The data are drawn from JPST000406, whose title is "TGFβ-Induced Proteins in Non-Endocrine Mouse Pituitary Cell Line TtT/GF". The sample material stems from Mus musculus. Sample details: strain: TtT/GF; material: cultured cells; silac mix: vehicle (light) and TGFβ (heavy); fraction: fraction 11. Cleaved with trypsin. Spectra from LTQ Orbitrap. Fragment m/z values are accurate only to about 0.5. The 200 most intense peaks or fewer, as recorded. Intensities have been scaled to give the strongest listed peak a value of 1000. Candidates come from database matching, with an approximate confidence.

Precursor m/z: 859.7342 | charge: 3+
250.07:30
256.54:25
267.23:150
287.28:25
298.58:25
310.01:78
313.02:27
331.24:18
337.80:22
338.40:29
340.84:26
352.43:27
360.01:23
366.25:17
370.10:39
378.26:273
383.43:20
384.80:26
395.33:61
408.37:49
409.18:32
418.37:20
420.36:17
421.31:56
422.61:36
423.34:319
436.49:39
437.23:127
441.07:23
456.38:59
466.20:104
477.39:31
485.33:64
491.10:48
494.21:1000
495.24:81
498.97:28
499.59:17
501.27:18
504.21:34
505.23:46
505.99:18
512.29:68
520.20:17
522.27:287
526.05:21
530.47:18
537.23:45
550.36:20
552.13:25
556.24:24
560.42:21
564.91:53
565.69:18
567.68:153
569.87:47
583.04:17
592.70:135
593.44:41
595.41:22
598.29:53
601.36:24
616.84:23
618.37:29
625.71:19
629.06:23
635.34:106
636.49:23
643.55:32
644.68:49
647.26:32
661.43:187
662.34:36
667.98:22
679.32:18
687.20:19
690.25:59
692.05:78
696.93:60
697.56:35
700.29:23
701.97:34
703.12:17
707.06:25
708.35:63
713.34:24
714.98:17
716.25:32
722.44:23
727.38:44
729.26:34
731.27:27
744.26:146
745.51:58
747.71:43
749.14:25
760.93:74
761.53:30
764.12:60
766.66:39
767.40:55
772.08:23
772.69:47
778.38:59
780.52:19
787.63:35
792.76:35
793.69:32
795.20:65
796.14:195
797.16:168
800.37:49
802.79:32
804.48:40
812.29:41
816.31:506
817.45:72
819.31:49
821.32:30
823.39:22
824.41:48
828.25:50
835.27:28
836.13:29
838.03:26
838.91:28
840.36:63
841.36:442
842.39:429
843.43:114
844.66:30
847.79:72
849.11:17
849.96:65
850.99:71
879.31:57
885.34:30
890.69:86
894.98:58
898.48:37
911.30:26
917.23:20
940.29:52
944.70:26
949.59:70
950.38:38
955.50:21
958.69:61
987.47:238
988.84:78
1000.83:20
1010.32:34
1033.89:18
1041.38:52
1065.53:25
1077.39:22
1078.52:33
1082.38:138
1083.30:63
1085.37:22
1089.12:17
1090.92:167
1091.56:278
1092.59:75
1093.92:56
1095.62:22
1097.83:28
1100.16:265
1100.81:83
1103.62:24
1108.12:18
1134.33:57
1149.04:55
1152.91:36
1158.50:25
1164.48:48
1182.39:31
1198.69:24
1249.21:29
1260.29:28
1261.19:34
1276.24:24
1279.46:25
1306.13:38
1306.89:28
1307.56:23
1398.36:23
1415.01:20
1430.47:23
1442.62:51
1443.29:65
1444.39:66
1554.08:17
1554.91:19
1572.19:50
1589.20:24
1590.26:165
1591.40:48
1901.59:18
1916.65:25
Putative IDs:
* VYC(+57.02)NMETGQTC(+57.02)VFPTQPSVPQK(+6.02) - confident
Modified residues: carbamidomethylation on C3, carbamidomethylation on C11 and a heavy SILAC label on K22
Elemental formula: C104[13C]6H171N29O36S3
Theoretical neutral mass: 2576.1805 Da
Share of listed intensity explained: 25%
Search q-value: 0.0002
Protein match: Collagen alpha-1(I) chain (Col1a1, P11087)
Position in protein: 1278-1299
Stretches of unproven order: V1-C3, M5-T7, G8-T10, C11-V12, T15-Q16, P17-S18, P20-K22
Marked peaks: 378.26 [y3], 423.34 [b3], 477.39 [y4], 494.21 [y9 2+], 537.23 [b4], 567.68 [y10 2+], 592.70 [b10 2+], 661.43 [y6], 662.34 [y6 13C], 796.14 [b13 2+], 890.69 [y8], 898.48 [b7], 987.47 [y9], 1091.56 [b19-H2O 2+], 1100.81 [b19 2+]